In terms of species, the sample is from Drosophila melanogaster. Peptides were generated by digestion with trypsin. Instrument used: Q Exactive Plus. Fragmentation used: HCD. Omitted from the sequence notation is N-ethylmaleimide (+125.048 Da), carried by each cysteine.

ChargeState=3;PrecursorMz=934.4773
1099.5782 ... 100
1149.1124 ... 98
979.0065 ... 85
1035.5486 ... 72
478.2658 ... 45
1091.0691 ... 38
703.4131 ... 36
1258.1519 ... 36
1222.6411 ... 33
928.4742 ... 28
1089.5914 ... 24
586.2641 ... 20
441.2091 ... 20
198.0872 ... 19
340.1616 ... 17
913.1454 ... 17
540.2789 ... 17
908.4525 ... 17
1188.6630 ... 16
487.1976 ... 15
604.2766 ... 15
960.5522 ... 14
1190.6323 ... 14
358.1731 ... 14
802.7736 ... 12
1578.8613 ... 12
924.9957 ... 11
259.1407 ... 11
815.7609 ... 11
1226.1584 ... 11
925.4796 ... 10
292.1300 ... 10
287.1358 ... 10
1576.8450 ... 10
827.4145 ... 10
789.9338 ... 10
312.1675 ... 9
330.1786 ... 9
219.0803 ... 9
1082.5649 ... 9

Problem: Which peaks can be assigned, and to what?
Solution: 478.27 is y4, 703.41 is y6 +PK, 960.55 is y8 +KE, 1089.59 is y9 +E, 1188.66 is y10 +V, 1578.86 is y13 +YNL, 789.93 is y13++, 979.01 is y16++ +SYQ, 1035.55 is y17++ +I, 1099.58 is y18++ +Q, 1149.11 is y19++ +V, 1222.64 is y20++ +M[Oxidation], 1258.15 is y21++ +A, 287.14 is b4, 358.17 is b5 +A, 604.28 is b7 +M[Oxidation]V, 1091.07 is y18-NH3++, 1190.63 is y20-CH4SO++, 1226.16 is y21-CH4SO++, 198.09 is b3-H2O, 340.16 is b5-H2O, 441.21 is b6-CH4SO, 487.20 is b6-H2O, 540.28 is b7-CH4SO, 586.26 is b7-H2O, 827.41 is b9-H2O, 259.14 is a4, 330.18 is a5, 913.15 is p-CH4SO+++, 928.47 is p-H2O+++, 219.08 is int(AM[Oxidation]), 292.13 is int(YQ)

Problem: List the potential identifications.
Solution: GTGAAM[Oxidation]VQISYQYNLVEKEPKPSFK (0.99)

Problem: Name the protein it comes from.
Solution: TEP1-F (Tep4, M9PDR0), residues 1334 to 1358 (shared; other genes: 1).

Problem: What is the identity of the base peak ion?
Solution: m/z 1099.5782 is y18++: the last 18 residues (QISYQYNLVEKEPKPSFK), charge 2+.